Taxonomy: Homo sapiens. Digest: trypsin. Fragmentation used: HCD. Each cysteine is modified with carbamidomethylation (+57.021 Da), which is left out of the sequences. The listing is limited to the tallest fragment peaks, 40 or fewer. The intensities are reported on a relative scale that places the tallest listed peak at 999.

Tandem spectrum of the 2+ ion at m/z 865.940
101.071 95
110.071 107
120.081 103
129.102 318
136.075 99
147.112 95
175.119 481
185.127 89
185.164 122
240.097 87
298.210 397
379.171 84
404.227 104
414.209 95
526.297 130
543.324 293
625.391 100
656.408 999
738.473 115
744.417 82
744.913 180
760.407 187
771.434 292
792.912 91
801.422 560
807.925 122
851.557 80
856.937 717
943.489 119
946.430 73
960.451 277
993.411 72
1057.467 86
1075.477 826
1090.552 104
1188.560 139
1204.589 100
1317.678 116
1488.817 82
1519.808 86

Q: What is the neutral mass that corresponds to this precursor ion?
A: Applying (m/z − 1.00728) × 2 yields 1729.865 Da.

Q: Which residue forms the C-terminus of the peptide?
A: Arginine, written R.

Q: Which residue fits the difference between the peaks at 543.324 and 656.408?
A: The residue mass of leucine or isoleucine (L/I) is 113.084, which matches the gap of 113.084.

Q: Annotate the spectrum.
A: {"y1 +R": 175.119, "y5": 543.324, "y6 +I": 656.408, "y7 +D": 771.434, "y9 +GD": 943.489, "y10 +F": 1090.552, "y11 +N": 1204.589, "y12 +L": 1317.678, "y14²⁺ +QR": 801.422, "b3 +EQR": 414.209, "b8": 960.451, "b9 +D": 1075.477, "b10 +I": 1188.560, "y5-NH3": 526.297, "y14-NH3²⁺": 792.912, "b2-H2O": 240.097, "b9-H2O": 1057.467, "precursor-H2O²⁺": 856.937, "internal-AL": 185.127, "imm. Q": 101.071, "imm. F": 120.081}

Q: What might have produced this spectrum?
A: EQRLNFGDDIPSALR, probability 99%

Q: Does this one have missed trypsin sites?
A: 1 missed, following R3.

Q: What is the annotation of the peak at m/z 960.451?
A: m/z 960.451 represents b8, namely the first 8 residues (EQRLNFGD), charge 1+.